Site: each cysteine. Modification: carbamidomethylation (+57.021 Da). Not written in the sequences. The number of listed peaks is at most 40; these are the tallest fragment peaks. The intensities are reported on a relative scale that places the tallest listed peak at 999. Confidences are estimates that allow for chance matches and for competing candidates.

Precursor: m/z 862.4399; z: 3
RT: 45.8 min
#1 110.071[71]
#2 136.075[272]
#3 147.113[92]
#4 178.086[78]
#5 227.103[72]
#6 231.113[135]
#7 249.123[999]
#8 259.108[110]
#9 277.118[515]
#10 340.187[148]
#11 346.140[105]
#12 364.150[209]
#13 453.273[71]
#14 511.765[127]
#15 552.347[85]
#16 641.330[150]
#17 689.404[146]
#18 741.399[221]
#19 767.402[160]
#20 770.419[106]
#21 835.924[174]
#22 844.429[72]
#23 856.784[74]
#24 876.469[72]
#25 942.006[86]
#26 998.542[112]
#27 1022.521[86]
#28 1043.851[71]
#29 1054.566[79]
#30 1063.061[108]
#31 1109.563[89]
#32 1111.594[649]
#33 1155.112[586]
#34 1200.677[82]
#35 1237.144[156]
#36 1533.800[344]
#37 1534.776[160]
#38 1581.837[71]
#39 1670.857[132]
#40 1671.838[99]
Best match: [Acetyl]-AYSPELIVHPVLDSPNAVHEVEK - fairly high, 90%
Mods: acetylation on the N-terminus
Calculated monoisotopic mass: 2584.3173 Da
Matched intensity: 82%
Cleavages seen: 11 of 22
Species: Homo sapiens
Measured neutral mass: 2584.298 Da
Stretches of unproven order: A1-Y2, I7-V8, P10-D13, P15-V18, H19-E22
Annotation: imm. H at 110.071; imm. Y at 136.075; y1 at 147.113; internal PE at 227.103; a2 at 249.123; b2-H2O at 259.108; b2 at 277.118; internal PEL at 340.187; b3-H2O at 346.140; b3 at 364.150; internal PELI at 453.273; y9++ at 511.765; y5 at 641.330; y20+++ at 741.399; y14++ at 767.402; y15++ at 835.924; parent-NH3+++ at 856.784; y16-H2O++ at 876.469; y17++ at 942.006; y18++ at 998.542; y9 at 1022.521; y19-NH3++ at 1054.566; y19++ at 1063.061; y10 at 1109.563; y20++ at 1111.594; y21++ at 1155.112; y14 at 1533.800; y15 at 1670.857

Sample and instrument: The sample analysed here came from Homo sapiens. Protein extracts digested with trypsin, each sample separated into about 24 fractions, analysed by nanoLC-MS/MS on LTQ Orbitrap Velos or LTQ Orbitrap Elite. The protease used was trypsin. Fragmentation | HCD.